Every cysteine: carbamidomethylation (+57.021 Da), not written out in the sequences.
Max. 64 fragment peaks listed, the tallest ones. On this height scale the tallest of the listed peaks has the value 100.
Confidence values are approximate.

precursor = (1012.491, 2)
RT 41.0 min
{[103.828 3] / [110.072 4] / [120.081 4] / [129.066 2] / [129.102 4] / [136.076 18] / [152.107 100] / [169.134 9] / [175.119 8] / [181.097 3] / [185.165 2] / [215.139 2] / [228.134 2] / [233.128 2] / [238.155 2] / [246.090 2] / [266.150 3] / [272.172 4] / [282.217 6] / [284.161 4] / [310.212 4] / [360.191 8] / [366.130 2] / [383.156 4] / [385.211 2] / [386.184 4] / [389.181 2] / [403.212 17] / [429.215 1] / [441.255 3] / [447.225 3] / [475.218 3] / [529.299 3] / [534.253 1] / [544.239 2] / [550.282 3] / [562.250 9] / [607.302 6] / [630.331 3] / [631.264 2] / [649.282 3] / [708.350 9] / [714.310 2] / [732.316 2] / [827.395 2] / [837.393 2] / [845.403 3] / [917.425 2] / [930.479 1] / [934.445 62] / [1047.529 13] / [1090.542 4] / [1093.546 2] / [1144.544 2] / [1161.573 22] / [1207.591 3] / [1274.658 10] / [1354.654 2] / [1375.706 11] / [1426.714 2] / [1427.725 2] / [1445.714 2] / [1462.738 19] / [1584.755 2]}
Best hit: SDYK[+68.0262]STLNLPETGFPMR - confident, 99%
Chemical formula: C90H138N22O29S
Calculated mass: 2022.9721 Da
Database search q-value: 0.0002
Source protein: Isoleucine--tRNA ligase (ileS, Q8XA49)
Position in protein: 2-18
Protein's organism: Escherichia coli
Observed mass: 2022.967 Da
Marked peaks: 175.12 = y1+; 403.21 = y3+; 550.28 = y4+; 607.30 = y5+; 708.35 = y6+; 837.39 = y7+; 934.45 = y8+; 1047.53 = y9+; 1161.57 = y10+; 1274.66 = y11+; 1375.71 = y12+; 1462.74 = y13+; 366.13 = b3+; 562.25 = b4+; 649.28 = b5+; 1090.54 = b9+; 386.18 = y3-NH3+; 917.43 = y8-NH3+; 1144.54 = y10-NH3+; 1445.71 = y13-NH3+; 544.24 = b4-H2O+; 732.32 = b6-H2O+; 845.40 = b7-H2O+; 534.25 = a4+; 215.14 = int TL; 228.13 = int LN; 266.15 = int K[+68.0262]S-H2O; 284.16 = int K[+68.0262]S; 360.19 = int YK[+68.0262]; 385.21 = int K[+68.0262]ST; 429.22 = int YK[+68.0262]S-H2O; 447.23 = int YK[+68.0262]S; 475.22 = int DYK[+68.0262]; 120.08 = F immonium; 136.08 = Y immonium

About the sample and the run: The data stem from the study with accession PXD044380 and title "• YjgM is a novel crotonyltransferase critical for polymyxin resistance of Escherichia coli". The sample under study is from Escherichia coli. Conditions of this sample: material: whole-cell protein; genotype: wild type; extract: crotonyl-lysine peptide enrichment. Cleaved with trypsin. Precursors were fragmented using HCD; instrument: Q Exactive.